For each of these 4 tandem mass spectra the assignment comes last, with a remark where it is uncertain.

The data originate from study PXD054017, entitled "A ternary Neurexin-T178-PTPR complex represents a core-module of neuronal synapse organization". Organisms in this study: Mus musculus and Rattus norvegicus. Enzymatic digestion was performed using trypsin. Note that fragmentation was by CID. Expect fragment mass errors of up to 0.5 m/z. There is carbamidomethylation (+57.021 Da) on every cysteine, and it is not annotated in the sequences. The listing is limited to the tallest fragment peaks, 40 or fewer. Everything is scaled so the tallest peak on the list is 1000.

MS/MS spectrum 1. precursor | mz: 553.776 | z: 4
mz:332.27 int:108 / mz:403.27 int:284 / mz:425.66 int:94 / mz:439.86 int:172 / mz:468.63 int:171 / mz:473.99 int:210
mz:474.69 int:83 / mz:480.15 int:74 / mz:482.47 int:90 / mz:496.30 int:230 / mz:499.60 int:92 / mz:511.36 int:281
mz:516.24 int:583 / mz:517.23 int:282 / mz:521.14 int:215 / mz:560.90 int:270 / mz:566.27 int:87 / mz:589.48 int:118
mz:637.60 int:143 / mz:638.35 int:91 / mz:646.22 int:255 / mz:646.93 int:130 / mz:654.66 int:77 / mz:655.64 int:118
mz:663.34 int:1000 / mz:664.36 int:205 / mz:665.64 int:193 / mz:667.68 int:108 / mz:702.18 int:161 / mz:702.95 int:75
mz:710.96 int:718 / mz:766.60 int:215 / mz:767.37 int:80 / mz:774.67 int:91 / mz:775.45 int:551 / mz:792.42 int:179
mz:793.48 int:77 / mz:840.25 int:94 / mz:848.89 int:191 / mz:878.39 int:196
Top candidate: LGEHNIDVLEGNEQ(+0.98)FINAAK
How sure: 75%
Other contenders: LGEHNIDVLEGN(+0.98)EQFINAAK [25%]
Taxon: Sus scrofa
Annotated peaks (top candidate): 403.27 (y4); 439.86 (b8(2+)); 496.30 (b9(2+)); 516.24 (y5); 560.90 (b10(2+)); 589.48 (b11(2+)); 646.22 (b12(2+) or b6-18); 663.34 (y6); 710.96 (b13(2+)); 792.42 (y7); 793.48 (y7 iso1); 848.89 (b15(2+)); 878.39 (b8)

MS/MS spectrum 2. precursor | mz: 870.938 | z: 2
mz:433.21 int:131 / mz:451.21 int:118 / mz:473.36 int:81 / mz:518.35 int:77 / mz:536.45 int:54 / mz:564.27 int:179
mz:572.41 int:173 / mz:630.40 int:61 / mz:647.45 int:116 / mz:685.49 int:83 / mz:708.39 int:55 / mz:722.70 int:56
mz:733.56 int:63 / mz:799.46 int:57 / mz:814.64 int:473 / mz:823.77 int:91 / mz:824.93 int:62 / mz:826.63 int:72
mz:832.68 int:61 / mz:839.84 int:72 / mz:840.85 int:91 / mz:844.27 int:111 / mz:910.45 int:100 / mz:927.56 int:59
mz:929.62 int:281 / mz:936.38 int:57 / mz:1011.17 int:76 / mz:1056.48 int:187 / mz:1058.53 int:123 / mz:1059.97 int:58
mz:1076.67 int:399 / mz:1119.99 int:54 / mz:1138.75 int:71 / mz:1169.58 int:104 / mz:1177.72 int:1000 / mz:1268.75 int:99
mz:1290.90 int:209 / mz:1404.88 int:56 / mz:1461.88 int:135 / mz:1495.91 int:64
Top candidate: (+27.99)-HNGNITFDEIVNIAR
How sure: 85%
Other contenders: none in contention
PTMs: formylation on the N-terminus; Elemental formula: C75H117N23O25; Bond coverage: 11 of 14; Residues the ladder does not order: H1-N2, N12-I13, A14-R15
Annotated peaks: 433.21 (b4-18); 451.21 (b4); 473.36 (y4); 536.45 (a5); 564.27 (b5); 572.41 (y5); 647.45 (b6-18); 685.49 (y6); 814.64 (y7); 910.45 (b8-17); 927.56 (b8); 929.62 (y8); 1056.48 (b9); 1076.67 (y9); 1169.58 (b10); 1177.72 (y10); 1268.75 (b11); 1290.90 (y11); 1404.88 (y12); 1461.88 (y13); 1495.91 (b13)

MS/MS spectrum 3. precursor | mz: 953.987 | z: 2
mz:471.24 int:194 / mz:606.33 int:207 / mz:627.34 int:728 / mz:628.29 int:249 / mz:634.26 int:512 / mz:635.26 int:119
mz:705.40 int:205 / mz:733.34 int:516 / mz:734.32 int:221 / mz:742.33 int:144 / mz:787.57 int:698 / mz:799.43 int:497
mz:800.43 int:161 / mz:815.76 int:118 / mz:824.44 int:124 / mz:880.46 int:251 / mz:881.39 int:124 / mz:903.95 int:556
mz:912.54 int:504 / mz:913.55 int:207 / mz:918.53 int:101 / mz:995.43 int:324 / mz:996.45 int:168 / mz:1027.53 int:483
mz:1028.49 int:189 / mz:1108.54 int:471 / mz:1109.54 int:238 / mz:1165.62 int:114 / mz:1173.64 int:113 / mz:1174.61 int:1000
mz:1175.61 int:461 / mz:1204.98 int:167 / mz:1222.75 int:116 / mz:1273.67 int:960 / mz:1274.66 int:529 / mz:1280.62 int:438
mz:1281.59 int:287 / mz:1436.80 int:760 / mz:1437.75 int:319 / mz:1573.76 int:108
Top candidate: GYIHYVFDLGN(+0.98)GPNVIK
How sure: 98%
Other contenders: none in contention
PTMs: deamidation on N11; Elemental formula: C90H131N21O25; Bond coverage: 10 of 16; Residues the ladder does not order: G1-I3, G12-V15, I16-K17
Annotated peaks: 471.24 (b4); 606.33 (a5); 627.34 (y6); 628.29 (y6 iso1); 634.26 (b5); 635.26 (b5 iso1); 705.40 (a6); 733.34 (b6); 734.32 (b6 iso1); 742.33 (y7); 787.57 (y14(2+)); 799.43 (y8); 800.43 (y8 iso1); 824.44 (b15(2+)); 880.46 (b7); 881.39 (b7 iso1); 912.54 (y9); 913.55 (y9 iso1); 995.43 (b8); 996.45 (b8 iso1); 1027.53 (y10); 1028.49 (y10 iso1); 1108.54 (b9); 1109.54 (b9 iso1); 1165.62 (b10); 1174.61 (y11); 1175.61 (y11 iso1); 1273.67 (y12); 1274.66 (y12 iso1); 1280.62 (b11); 1281.59 (b11 iso1); 1436.80 (y13); 1437.75 (y13 iso1); 1573.76 (y14)

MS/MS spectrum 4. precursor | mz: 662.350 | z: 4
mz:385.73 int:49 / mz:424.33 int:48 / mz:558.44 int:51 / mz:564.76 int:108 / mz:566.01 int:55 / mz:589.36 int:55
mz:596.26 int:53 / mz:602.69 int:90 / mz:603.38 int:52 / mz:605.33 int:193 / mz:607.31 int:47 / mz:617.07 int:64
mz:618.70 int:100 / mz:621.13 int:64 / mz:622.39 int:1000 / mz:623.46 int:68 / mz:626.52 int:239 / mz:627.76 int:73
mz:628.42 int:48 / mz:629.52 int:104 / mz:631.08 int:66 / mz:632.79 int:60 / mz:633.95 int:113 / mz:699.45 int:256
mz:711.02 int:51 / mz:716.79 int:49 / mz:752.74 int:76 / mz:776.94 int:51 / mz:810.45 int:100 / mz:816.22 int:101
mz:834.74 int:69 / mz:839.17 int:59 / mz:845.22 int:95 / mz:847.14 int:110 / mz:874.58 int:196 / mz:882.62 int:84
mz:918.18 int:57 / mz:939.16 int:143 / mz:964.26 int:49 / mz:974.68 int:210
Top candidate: VLAATEESNKMEQSNLGKLELSVR
How sure: 30%
Other contenders: QQSLSKEGSIGGSGGSGGGGGGGLKPSITK picked at isotope +1 [15%]
Annotated peaks (top candidate): 564.76 (y10(2+)); 603.38 (y5); 699.45 (y6-17)